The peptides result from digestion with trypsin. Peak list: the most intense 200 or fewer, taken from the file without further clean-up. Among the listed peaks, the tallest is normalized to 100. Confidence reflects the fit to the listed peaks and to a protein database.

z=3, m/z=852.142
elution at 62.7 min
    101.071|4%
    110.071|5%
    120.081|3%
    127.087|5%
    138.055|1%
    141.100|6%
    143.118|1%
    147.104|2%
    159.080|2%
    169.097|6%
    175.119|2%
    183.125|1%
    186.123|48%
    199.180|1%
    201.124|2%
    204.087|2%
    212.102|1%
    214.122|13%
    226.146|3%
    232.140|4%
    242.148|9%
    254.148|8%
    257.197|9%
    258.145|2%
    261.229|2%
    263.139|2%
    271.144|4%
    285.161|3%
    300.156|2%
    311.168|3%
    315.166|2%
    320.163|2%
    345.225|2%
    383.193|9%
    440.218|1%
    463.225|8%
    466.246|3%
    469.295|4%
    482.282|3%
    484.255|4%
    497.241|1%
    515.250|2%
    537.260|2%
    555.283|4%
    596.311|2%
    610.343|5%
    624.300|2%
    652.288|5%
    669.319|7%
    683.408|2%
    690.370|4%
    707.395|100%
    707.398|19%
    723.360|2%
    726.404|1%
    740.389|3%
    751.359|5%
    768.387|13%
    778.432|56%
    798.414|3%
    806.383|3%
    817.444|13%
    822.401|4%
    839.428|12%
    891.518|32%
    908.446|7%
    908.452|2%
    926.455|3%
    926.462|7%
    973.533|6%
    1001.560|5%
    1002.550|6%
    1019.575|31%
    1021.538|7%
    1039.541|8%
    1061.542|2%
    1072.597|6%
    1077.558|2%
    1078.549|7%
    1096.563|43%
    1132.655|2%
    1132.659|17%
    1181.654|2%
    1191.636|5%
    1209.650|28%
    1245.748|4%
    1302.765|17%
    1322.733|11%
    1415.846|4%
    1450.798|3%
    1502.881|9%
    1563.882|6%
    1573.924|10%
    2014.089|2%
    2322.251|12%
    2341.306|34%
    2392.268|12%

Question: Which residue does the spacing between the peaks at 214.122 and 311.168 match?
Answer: Observed difference: 97.046. Matching residue: proline (P). Residue mass: 97.053.

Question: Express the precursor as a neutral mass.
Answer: Take the m/z, subtract 1.00728, multiply what remains by 3, and you get 2553.404 Da.

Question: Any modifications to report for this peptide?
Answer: The answer is no.

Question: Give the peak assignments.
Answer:
| m/z | ion |
|---|---|
| 175.119 | y1 +R |
| 232.140 | y2 +G |
| 345.225 | y3 +L |
| 482.282 | y4 +H |
| 610.343 | y6 +GA |
| 707.395 | y7 +P |
| 778.432 | y8 +A |
| 891.518 | y9 +L |
| 1019.575 | y10 +Q |
| 1132.659 | y11 +L |
| 1245.748 | y12 +L |
| 1302.765 | y13 +G |
| 1415.846 | y14 +L |
| 1502.881 | y15 +S |
| 1573.924 | y16 +A |
| 2341.306 | y24 |
| 214.122 | b2 +NV |
| 311.168 | b3 +P |
| 596.311 | b6 +GVE |
| 768.387 | b8 +TA |
| 690.370 | y7-NH3 |
| 1002.550 | y10-NH3 |
| 751.359 | b8-NH3 |
| 1181.654 | b25-H2O^2 |
| 186.123 | a2 |
| 740.389 | a8 |
| 169.097 | internal-AP |
| 201.124 | internal-SL |
| 242.148 | internal-LQ |
| 254.148 | internal-VPG |
| 258.145 | internal-VAS |
| 383.193 | internal-PGVE |
| 101.071 | immonium Q |
| 110.071 | immonium H |

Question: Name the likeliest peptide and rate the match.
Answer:
#1 NVPGVETANVASLGLLQLAPGAHLGR - secure, 99%

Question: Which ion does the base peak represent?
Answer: m/z 707.395 represents y7, namely the last 7 residues (PGAHLGR), charge 1+.